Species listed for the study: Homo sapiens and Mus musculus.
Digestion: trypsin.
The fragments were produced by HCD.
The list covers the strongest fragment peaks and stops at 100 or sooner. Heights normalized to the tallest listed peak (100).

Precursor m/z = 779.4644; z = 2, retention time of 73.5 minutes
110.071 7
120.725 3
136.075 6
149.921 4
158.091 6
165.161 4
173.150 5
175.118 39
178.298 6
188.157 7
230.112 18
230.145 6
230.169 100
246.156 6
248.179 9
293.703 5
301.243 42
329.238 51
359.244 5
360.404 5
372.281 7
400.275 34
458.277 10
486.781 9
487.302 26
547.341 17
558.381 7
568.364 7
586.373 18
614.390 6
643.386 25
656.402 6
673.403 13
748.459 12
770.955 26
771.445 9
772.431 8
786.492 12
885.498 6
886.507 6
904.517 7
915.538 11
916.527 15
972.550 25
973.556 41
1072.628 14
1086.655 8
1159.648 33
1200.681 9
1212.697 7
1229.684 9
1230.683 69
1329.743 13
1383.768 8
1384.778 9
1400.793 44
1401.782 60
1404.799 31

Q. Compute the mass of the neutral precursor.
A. By the relation M = (m/z − 1.00728) × 2, M is 1556.914 Da.

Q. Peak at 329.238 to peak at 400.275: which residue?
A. Measured gap 71.037 versus residue mass 71.037: a match to alanine (A).

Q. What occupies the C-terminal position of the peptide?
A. Arginine (R).

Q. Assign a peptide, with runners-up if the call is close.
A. (tmt)-VASVSLEGLNLAR 99%

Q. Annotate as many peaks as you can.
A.
- 158.09: y1-NH3
- 175.12: y1
- 230.17: tag ion
- 246.16: y2
- 301.24: a1
- 329.24: b1
- 359.24: y3
- 372.28: a2
- 400.28: b2
- 486.78: y9^2
- 487.30: b3
- 558.38: a4
- 568.36: b4-H2O
- 586.37: b4
- 643.39: y6
- 673.40: b5
- 770.96: precursor-NH3^2
- 772.43: y7
- 786.49: b6
- 885.50: y8
- 886.51: y8+i
- 915.54: b7
- 972.55: b8
- 1229.68: y12